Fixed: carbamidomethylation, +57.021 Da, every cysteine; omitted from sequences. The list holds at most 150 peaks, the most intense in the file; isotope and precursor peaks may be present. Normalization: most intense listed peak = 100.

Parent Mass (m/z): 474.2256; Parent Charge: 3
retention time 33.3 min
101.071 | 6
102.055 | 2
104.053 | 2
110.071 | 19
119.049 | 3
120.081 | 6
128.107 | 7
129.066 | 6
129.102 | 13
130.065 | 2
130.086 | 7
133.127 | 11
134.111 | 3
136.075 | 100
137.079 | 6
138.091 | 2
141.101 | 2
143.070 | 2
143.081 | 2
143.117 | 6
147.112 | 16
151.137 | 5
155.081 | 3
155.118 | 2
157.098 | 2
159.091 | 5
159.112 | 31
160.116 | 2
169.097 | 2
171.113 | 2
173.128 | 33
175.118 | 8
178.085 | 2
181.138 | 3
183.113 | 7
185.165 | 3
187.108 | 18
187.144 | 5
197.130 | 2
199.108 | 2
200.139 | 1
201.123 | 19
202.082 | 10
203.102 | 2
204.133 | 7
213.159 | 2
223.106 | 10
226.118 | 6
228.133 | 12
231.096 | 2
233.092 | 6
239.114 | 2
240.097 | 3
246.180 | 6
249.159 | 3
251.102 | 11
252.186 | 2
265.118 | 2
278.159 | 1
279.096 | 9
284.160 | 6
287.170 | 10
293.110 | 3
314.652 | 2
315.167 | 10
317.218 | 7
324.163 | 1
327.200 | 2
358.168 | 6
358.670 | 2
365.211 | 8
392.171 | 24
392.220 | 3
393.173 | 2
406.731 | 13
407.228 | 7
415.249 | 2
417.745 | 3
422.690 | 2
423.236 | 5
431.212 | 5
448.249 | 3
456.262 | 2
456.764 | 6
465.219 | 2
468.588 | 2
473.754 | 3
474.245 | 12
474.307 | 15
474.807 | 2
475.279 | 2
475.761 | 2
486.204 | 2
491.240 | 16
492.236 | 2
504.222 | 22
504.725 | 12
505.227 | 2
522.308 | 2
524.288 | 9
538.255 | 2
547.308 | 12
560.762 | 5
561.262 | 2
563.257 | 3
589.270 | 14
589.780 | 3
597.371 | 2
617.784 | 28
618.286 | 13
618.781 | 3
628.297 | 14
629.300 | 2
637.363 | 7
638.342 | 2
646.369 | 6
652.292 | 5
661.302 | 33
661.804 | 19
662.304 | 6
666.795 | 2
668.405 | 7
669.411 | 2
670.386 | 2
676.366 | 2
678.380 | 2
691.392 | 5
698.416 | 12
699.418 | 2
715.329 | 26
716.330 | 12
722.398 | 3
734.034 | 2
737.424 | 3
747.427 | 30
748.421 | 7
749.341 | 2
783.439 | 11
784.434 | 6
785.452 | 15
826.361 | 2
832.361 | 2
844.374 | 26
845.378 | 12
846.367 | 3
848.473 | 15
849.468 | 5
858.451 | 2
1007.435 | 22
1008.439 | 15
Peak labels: Imm-E = 102.055, Imm-H = 110.071, int VG-CO = 129.102, Imm-Y = 136.075, Imm-Y M+1 = 137.079, int GL-CO = 143.117, int VG = 157.098, a2 = 159.112, a2 M+1 = 160.116, b2-H2O = 169.097, int GL = 171.113, y1 = 175.118, b2 = 187.108, int SGG = 202.082, b3-H2O = 226.118, int GGL = 228.133, int YE-CO = 265.118, int YE = 293.110, y5^2 = 314.652, int SGGL = 315.167, y6^2 = 358.168, y6^2 M+1 = 358.670, y3 = 392.171, y3 M+1 = 393.173, y7^2 = 422.690, y4 = 491.240, y8^2 = 504.222, y8^2 M+1 = 504.725, y8^2 M+2 = 505.227, y9^2 = 560.762, y9^2 M+1 = 561.262, y10^2 = 589.270, y11^2 = 617.784, y11^2 M+1 = 618.286, y5 = 628.297, y5 M+1 = 629.300, y12-H2O^2 = 652.292, y12^2 = 661.302, y12^2 M+1 = 661.804, y12^2 M+2 = 662.304, y6 = 715.329, y6 M+1 = 716.330, y7-H2O = 826.361, y7 = 844.374, y7 M+1 = 845.378, y8 = 1007.435, y8 M+1 = 1008.439
Leading candidate: VSGGLYESHVGCR
Estimated confidence: 99%
Modified residues: only the fixed ones; Molecular formula: C59H93N19O20S; Monoisotopic mass: 1419.6565 Da; Precursor error: -1.1 ppm; Intensity explained: 52%; Source protein: Cathepsin B (CTSB, P07858); Residues: 168-180; Protein's organism: Homo sapiens

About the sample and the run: Taxon: Homo sapiens. Conditions of this sample: strain: HCA2-hTert; material: primary fibroblasts; genotype: ATG5 knockout; treatment: heavy SILAC labeling (13C6 Arg, 13C6 Lys); time: 4 days of labeling; medium: SILAC MEM with 15% dialyzed FBS; setting: confluent quiescent culture; fraction: 7. Spectra were acquired by HCD fragmentation.